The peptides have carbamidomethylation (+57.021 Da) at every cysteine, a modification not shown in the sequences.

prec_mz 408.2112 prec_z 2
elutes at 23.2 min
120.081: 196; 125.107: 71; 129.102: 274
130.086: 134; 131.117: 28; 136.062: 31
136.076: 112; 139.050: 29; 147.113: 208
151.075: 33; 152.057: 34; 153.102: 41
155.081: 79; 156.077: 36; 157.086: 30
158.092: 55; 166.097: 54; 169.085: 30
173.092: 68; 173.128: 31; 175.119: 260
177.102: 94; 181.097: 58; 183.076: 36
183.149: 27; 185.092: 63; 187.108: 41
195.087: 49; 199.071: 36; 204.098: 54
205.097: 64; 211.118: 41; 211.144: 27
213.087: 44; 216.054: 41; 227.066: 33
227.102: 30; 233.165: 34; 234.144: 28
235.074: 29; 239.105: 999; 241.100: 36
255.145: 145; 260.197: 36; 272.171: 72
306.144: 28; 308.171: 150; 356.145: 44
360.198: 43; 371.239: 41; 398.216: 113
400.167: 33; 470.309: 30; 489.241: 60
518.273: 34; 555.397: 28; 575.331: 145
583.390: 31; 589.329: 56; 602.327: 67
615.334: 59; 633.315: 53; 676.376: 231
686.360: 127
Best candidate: EAPEELK - almost certain, 98%
PTMs: none; Theoretical neutral mass: 814.4072 Da; Mass error: +0.7 ppm; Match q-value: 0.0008; From protein: Mediator of RNA polymerase II transcription subunit 13-like (MED13L, Q71F56); Location: 2085-2091; Protein's organism: Homo sapiens; Order not shown by the fragments: E1-A2, P3-E5
Interpreted peaks: 129.10 = y1-H2O; 147.11 = y1; 308.17 = y5²⁺; 130.09 = y1-NH3; 173.09 = a2; 615.33 = y5; 260.20 = y2; 183.08 = b2-H2O

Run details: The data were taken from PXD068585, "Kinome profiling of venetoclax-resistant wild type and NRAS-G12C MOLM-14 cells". Taxon: Homo sapiens. Experimental condition: strain: MOLM-14; material: cells; genotype: NRAS G12C; extract: multiplexed kinase inhibitor bead enrichment. Digestion enzyme: trypsin. Instrument = Q Exactive HF; fragmentation = HCD.